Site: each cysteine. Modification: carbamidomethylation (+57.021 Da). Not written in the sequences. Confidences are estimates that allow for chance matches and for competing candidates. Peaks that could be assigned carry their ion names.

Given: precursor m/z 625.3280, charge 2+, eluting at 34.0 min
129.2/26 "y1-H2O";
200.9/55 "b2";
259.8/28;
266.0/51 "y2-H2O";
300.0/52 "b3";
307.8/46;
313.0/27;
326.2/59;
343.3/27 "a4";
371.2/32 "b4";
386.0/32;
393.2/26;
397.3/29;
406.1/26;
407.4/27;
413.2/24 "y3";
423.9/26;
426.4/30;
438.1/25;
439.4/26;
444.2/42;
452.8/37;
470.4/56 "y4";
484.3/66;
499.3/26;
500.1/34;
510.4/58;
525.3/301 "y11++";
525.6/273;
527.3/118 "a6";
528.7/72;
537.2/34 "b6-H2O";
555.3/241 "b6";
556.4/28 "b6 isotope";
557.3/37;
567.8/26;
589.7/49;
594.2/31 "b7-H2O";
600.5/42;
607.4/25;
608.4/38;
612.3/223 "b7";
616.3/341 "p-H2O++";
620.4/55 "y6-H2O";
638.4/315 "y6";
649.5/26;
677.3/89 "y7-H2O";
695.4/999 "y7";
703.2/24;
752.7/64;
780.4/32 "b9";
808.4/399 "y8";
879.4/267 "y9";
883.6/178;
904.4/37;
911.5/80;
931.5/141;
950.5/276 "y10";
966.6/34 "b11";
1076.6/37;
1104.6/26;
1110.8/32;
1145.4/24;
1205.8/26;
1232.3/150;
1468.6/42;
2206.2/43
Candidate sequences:
  AEVAAIGPAGEHK (0.99)
Modified residues: none
Calculated monoisotopic mass: 1248.6463 Da
Intensity explained: 66%
Bonds covered: 9 of 12
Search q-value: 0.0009
Protein: Tungsten-containing aldehyde:ferredoxin oxidoreductase (bamB, A0A975BT57)
Organism: Desulfonema magnum

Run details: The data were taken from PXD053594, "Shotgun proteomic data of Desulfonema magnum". Taxon: Desulfonema magnum str. Montpellier. Sample details: material: cells; medium: 4-hydroxybenzoate; extract: whole-cell lysate, in-solution tryptic digest (shotgun). Proteins were subjected to digestion with trypsin. The data come from Bruker Daltonics amaZon series. Low-resolution MS/MS; allow 0.5 m/z on fragment masses.